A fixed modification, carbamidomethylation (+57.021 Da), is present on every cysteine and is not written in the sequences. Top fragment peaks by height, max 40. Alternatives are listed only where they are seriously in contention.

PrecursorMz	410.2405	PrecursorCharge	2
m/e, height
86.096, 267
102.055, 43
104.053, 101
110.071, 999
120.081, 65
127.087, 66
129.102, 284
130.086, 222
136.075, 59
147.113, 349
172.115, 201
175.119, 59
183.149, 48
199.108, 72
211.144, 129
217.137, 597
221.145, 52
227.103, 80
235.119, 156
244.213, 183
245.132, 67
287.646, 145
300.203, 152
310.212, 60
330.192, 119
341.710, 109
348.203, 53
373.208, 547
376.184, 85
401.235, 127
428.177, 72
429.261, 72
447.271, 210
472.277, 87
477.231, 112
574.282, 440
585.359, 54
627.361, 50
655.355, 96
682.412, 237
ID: HPLVPEK (0.99)
Calculated mass: 818.4650 Da
Precursor error: +1.7 ppm
Matched intensity: 64%
Bonds covered: 5 of 6
Observed mass: 818.466 Da
Residues whose order the peaks leave open: P5-E6
Explained peaks: immonium L/I (86.096), immonium E (102.055), immonium H (110.071), y1-H2O (129.102), y1-NH3 (130.086), y1 (147.113), int. PL-CO (183.149), int. PE-CO (199.108), int. PL (211.144), int. PE (227.103), b2 (235.119), int. PLV (310.212), b3-H2O (330.192), y6++ (341.710), b3 (348.203), y3 (373.208), p-H2O++ (401.235), b4-H2O (429.261), b4 (447.271), y4 (472.277), y5 (585.359), b6-H2O (655.355), y6 (682.412)

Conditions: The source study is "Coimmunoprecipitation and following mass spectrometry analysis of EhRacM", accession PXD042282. The sample was taken from Entamoeba histolytica HM-1:IMSS. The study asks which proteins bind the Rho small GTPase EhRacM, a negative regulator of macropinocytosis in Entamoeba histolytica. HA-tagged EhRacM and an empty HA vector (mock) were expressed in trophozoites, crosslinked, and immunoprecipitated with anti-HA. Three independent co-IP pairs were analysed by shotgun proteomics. Experimental condition: strain: HM-1:IMSS; material: trophozoites; genotype: empty vector (pEhEx-HA mock); treatment: DSP crosslinking; medium: BIS medium; extract: anti-HA co-immunoprecipitation eluate. The digestion used trypsin. What were the spectra measured on? Orbitrap Fusion Lumos.